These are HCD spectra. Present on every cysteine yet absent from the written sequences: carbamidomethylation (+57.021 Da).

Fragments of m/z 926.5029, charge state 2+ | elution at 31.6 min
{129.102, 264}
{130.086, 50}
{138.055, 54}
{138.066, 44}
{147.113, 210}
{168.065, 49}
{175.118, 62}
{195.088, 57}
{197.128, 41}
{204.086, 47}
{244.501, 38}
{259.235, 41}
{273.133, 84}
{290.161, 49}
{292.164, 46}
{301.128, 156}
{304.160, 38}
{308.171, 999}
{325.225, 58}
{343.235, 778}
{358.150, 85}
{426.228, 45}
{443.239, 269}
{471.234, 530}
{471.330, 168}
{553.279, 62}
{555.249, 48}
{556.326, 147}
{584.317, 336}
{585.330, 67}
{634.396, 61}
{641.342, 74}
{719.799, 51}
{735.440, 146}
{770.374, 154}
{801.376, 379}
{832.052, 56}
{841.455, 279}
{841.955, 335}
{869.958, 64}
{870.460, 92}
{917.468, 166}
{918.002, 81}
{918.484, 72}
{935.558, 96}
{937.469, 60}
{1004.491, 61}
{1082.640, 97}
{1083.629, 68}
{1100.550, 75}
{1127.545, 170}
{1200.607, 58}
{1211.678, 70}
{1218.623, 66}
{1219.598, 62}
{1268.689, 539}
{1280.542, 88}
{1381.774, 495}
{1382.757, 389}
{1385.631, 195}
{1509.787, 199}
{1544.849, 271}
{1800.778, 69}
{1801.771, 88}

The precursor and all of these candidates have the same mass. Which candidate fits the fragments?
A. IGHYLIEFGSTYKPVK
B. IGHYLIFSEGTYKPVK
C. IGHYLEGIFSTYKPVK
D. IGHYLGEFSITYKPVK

(D)

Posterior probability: 0.99
Annotated peaks:
129.102,y1-H2O
130.086,y1-NH3
147.113,y1
195.088,int. GH
197.128,int. PV
273.133,int. HY-CO
290.161,b3-H2O
292.164,int. YK
301.128,int. HY
308.171,b3
325.225,y3-H2O
343.235,y3
358.150,int. GHY
443.239,a4
471.234,b4
471.330,y4
556.326,a5
584.317,b5
634.396,y5
641.342,b6
735.440,y6
770.374,b7
841.455,y14++
841.955,y14++ iso1
869.958,y15++
870.460,y15++ iso1
917.468,b8
918.002,p-NH3++
935.558,y8
1004.491,b9
1082.640,y9
1200.607,b11-H2O
1211.678,y10
1218.623,b11
1268.689,y11
1381.774,y12
1509.787,b13
1544.849,y13